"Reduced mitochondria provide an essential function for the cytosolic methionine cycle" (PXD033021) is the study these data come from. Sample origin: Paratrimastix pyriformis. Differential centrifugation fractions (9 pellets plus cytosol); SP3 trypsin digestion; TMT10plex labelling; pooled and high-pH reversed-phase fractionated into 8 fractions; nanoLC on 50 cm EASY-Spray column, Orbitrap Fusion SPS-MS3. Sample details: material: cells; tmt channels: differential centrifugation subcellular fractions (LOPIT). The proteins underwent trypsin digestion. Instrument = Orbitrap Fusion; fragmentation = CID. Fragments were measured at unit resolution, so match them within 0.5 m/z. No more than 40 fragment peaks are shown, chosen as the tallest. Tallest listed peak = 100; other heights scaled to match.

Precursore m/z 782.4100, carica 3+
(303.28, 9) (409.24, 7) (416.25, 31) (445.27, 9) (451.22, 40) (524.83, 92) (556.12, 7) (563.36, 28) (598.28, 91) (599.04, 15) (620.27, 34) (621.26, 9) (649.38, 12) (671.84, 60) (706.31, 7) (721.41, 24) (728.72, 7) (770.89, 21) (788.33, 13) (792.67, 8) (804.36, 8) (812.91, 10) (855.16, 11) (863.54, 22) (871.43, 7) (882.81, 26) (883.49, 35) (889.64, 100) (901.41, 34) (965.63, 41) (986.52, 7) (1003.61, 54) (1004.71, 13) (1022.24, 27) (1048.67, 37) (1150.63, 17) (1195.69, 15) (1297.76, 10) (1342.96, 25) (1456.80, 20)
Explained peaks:
ion	m/z
y2	303.28
y3	416.25
y4	563.36
y5	620.27
y6	721.41
y7	792.67
y8	889.64
y8^2	445.27
y9	1003.61
y10	1150.63
y11	1297.76
y11^2	649.38
b6	788.33
b7	901.41
b7^2	451.22
b8	1048.67
b8^2	524.83
b9	1195.69
b9^2	598.28
b10	1342.96
b10^2	671.84
b11	1456.80
b11^2	728.72
b13^2	812.91
b14^2	863.54
b16^2	965.63
b17^2	1022.24
y8-H2O	871.43
y9-NH3	986.52
y13-NH3^2 or y13-H2O^2	770.89
y5 13C	621.26
y9 13C	1004.71
Match: (+229.16)-SSSPAELFFFNPATGFLQR
Confidence in the match: 0.99
PTMs: a TMT 6/10/11-plex tag on the N-terminus
Elemental formula: C107[13C]4H162N25[15N]O30
Error: +1.1 ppm
Explained intensity: 89%
Species: Paratrimastix pyriformis
Observed mass: 2344.208 Da